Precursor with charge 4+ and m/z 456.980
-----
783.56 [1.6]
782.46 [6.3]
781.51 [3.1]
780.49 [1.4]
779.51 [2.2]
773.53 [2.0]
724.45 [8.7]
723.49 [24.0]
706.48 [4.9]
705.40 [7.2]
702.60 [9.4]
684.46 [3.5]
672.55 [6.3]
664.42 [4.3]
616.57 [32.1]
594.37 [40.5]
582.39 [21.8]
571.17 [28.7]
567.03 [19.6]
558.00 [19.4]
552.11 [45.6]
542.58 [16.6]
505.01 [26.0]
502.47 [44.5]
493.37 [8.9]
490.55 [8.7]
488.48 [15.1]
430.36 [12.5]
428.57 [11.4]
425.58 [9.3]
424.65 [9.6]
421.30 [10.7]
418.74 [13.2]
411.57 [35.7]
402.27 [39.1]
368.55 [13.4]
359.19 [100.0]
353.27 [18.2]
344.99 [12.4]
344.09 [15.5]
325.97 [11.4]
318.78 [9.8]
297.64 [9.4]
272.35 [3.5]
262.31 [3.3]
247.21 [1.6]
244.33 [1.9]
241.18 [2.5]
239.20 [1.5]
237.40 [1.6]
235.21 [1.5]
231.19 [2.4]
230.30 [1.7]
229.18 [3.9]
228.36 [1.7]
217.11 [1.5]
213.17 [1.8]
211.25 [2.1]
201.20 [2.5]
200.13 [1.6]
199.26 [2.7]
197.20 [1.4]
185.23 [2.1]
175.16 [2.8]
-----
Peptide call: VTHDHKDGIVEFNWK
How sure: 90%
Elemental formula: C83H121N23O24; Theoretical neutral mass: 1823.8955 Da; Share of listed intensity explained: 33%; Source protein: DNA topoisomerase 3-alpha (TOP3A, Q13472); Residues: 272-286
Assigned peaks: 201.20 b2, 297.64 y4++ or b8+++, 411.57 b11+++ or y6++, 493.37 b9-H2O++, 502.47 b9++, 552.11 b10++, 594.37 y4, 616.57 b11++, 705.40 y5-H2O, 723.49 y5, 724.45 y5 isotope

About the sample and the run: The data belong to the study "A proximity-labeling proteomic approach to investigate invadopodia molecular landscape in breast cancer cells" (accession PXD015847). In terms of species, the sample is from Homo sapiens. BioID proximity biotinylation was used to map the in-cell neighbours of the invadopodia protein Tks5 in MDA-MB-231 breast cancer cells seeded on gelatin. Biotinylated proteins captured from cells expressing full-length Tks5-BirA*, PX-domain-deleted Tks5-BirA* (short form, not localized to invadopodia) or BirA* alone were compared by label-free quantification, with biological duplicates each injected three times. The sample: strain: MDA-MB-231; material: cells; extract: avidin pulldown of biotinylated proteins. Enzymatic digestion was performed using trypsin. MS instrument: LTQ Orbitrap Velos. Fragment masses are of low resolution, good to about 0.5 m/z.